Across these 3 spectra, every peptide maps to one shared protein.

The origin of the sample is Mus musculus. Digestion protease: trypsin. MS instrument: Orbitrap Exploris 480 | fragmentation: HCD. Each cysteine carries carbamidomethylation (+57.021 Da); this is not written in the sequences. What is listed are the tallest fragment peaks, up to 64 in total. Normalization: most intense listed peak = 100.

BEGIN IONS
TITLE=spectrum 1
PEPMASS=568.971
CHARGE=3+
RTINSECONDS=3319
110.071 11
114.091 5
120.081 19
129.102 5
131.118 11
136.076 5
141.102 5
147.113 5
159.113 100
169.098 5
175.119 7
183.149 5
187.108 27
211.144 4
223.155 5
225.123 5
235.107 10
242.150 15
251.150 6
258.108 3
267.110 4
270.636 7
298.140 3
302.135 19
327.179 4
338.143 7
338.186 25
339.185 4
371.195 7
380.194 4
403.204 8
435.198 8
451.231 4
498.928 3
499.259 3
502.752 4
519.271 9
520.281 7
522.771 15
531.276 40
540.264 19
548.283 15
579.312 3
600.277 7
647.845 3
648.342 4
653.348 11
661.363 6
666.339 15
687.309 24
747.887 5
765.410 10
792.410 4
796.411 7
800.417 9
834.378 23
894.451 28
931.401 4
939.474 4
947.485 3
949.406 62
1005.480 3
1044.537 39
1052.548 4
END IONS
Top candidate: LPAEHIPFFLHNNR - high
Fragment annotation: 531.28 is y13+++; 1044.54 is y8; 540.26 is y4; 120.08 is imm F; 522.77 is y8++; 548.28 is b5; 110.07 is imm H; 653.35 is y5; 800.42 is y6; 403.20 is y3; 435.20 is PAEH internal; 796.41 is y13++; 338.14 is AEH internal; 270.64 is y4++; 175.12 is y1; 661.36 is b6; 747.89 is y12++; 183.15 is a2; 211.14 is b2; 1052.55 is b9; 451.23 is AEHI internal; 380.19 is EHI internal; 327.18 is y5++; 648.34 is y10++ isotope; 579.31 is y9++; 499.26 is y12+++ isotope; 647.85 is y10++; 947.49 is y7; 498.93 is y12+++; 298.14 is PAE internal

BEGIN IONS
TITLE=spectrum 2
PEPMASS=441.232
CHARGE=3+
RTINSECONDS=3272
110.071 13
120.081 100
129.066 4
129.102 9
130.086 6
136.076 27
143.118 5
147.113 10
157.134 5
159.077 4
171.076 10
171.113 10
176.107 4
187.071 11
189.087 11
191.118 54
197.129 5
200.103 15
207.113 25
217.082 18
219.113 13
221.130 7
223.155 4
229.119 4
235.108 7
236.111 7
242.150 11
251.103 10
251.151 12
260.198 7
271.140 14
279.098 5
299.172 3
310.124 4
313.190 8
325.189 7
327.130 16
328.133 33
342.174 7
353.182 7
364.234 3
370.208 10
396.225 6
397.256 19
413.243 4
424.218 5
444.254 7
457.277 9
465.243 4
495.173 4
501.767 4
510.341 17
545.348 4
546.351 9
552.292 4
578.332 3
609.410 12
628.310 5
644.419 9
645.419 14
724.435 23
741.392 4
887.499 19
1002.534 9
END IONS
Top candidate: AFTDYDVIHLK - high
Fragment annotation: 120.08 is imm F; 191.12 is a2; 136.08 is imm Y; 724.44 is y6; 397.26 is y3; 887.50 is y7; 217.08 is TD internal; 510.34 is y4; 219.11 is b2; 110.07 is imm H; 609.41 is y5; 251.15 is IH internal; 189.09 is TD-CO internal; 147.11 is y1; 251.10 is DY-CO internal; 1002.53 is y8; 129.10 is y1-H2O; 260.20 is y2; 444.25 is y7++; 130.09 is y1-NH3; 279.10 is DY internal; 552.29 is y9++; 495.17 is TDYD internal; 465.24 is DVIH internal; 501.77 is y8++; 223.16 is IH-CO internal; 364.23 is IHL internal

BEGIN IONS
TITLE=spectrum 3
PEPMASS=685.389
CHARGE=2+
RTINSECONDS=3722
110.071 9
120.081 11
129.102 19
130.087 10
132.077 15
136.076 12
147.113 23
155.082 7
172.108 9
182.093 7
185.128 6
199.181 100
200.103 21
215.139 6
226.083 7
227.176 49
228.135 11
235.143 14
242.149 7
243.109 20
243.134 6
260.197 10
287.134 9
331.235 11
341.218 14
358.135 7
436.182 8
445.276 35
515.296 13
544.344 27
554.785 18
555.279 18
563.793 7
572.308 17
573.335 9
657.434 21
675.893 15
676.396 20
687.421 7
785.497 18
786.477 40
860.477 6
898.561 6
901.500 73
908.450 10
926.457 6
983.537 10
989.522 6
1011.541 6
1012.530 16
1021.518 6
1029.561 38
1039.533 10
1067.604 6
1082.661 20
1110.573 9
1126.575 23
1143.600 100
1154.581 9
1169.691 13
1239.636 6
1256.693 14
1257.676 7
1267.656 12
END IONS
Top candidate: ILNQDELVNALK - high
Fragment annotation: 1143.60 is y10; 199.18 is a2; 901.50 is y8; 227.18 is b2; 786.48 is y7; 1029.56 is y9; 445.28 is y4; 544.34 is y5; 1126.58 is y10-NH3; 147.11 is y1; 657.43 is y6; 676.40 is precursor-H2O++; 243.11 is NQ internal; 129.10 is y1-H2O; 572.31 is y10++; 1012.53 is y9-NH3; 1256.69 is y11; 341.22 is b3; 228.14 is LN internal; 331.24 is y3; 130.09 is y1-NH3; 260.20 is y2; 1039.53 is b9; 1110.57 is b10; 563.79 is y10-NH3++; 358.14 is NQD internal; 1021.52 is b9-H2O; 243.13 is EL internal; 215.14 is EL-CO internal; 185.13 is AL internal; 1011.54 is y9-H2O
Likely co-fragmented peptide: QASPSIVIALAGNK (2+, m/z 684.90): 200.10 is b2; 287.13 is b3; 573.34 is y6; 1082.66 is y11; 1169.69 is y12

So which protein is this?
EGF domain-specific O-linked N-acetylglucosamine transferase (Eogt, Q8BYW9).

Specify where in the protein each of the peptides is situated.
LPAEHIPFFLHNNR (42-55), AFTDYDVIHLK (292-302), ILNQDELVNALK (379-390).

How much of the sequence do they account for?
37 of the 527 residues, or 7%.